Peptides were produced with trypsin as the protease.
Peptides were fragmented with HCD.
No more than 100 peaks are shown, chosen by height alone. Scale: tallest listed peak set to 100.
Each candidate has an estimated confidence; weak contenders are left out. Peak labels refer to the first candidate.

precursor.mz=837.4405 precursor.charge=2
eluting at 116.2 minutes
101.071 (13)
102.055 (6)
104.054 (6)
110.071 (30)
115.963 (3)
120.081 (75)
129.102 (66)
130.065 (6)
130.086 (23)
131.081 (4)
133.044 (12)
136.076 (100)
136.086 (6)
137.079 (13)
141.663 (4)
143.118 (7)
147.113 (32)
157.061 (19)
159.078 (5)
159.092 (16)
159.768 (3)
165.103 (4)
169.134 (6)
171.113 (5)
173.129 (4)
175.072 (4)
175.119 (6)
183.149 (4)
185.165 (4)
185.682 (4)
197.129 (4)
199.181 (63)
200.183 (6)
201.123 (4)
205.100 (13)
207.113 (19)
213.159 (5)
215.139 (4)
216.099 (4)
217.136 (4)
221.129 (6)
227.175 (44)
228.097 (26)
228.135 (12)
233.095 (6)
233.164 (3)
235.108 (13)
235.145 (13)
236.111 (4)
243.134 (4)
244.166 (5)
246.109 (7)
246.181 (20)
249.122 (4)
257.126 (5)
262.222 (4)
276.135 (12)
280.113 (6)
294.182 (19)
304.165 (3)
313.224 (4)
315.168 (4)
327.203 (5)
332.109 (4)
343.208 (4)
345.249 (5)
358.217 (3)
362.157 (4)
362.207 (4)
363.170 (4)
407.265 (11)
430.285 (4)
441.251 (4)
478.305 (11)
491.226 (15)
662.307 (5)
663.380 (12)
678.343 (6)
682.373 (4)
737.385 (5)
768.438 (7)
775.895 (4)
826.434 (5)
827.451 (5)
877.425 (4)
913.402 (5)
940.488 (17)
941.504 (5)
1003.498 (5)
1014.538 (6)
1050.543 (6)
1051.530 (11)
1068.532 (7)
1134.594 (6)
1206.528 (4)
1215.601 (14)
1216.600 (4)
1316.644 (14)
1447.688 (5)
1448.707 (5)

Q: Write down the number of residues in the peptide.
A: 14 residues.

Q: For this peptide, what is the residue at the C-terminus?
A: Lysine, K.

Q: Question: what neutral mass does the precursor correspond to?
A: 1672.866 Da, where the mass equals 2 times (m/z − 1.00728).

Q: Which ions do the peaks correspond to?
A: y_1 +K 147.11, y_2 +F 294.18, y_3 +L 407.27, y_4 +A 478.31, y_6 +GQ 663.38, y_7 +Y 826.43, y_8 +N 940.49, y_10 +FQ 1215.60, y_11 +T 1316.64, y_12 +M 1447.69, b_2 +LI 227.18, b_3 +M 358.22, b_9 1068.53, y_1-H2O 129.10, y_1-NH3 130.09, y_9-NH3 1051.53, b_4-H2O 441.25, a_2 199.18, int(MT-CO) 205.10, int(TF-CO) 221.13, int(MT) 233.10, int(TF) 249.12, int(GQA) 257.13, int(FQ) 276.14, int(TFQN) 491.23, immonium Q 101.07, immonium M 104.05, immonium F 120.08, immonium Y 136.08, immonium Y M+1 137.08, a_2 M+1 200.18, y_10 M+1 1216.60

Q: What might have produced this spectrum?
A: LIMTFQNYGQALFK (firm)

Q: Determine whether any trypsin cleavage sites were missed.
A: It has none.

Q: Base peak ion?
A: m/z 136.076 represents immonium Y, namely the immonium ion of tyrosine.